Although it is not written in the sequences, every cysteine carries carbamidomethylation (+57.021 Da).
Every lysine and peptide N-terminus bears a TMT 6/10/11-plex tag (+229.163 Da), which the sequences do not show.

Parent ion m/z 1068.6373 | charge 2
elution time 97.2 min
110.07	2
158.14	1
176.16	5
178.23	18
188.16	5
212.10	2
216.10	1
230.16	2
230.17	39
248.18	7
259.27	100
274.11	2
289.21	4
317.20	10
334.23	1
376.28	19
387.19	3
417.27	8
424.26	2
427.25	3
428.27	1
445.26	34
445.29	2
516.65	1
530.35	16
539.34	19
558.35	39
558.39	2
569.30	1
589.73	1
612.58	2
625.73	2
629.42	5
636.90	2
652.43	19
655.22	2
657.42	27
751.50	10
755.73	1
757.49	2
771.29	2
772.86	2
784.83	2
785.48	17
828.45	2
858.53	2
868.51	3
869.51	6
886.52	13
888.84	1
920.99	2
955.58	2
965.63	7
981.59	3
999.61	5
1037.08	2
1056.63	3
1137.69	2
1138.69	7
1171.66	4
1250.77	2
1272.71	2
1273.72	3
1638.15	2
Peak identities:
whole tag 230.17
b3 558.35
b2 445.26
b4 657.42
y3 652.43
y1 376.28
y2 539.34
b5 785.48
a3 530.35
b6 886.52
b1 317.20
y4 751.50
a2 417.27
y6 965.63
b7 999.61
a4 629.42
b9 1171.66
a1 289.21
b7-H2O 981.59
b2-H2O 427.25
b8 1056.63
b10 M+1 1273.72
int TIGN(deam) 387.19
b6-H2O 868.51
a5 757.49
y8 1137.69
a6 858.53
y9 1250.77
b10 1272.71
int GN(deam)T 274.11
Likeliest peptide: SQLVQTIGN(deam)TIVLYK (prob. 99%)
Mods: deamidation on N9; Elemental formula: C92[13C]8H168N20[15N]2O28; Calculated mass: 2135.2608 Da; Precursor mass error: -0.3 ppm; Bond coverage: 14 of 14; Protein: Probable RNA-binding protein YqeI (yqeI, P54454); Residues: 71-85; Organism: Bacillus subtilis; Precursor neutral mass: 2135.260 Da; Order not shown by the fragments: none

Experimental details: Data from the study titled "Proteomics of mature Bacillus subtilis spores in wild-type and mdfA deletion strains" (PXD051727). The origin of the sample is Bacillus subtilis PY79. Sample conditions: strain: PY79; material: mature spores; extract: high pH reversed-phase peptide fraction; fraction: 7. Digest: trypsin. Recorded on Orbitrap Fusion.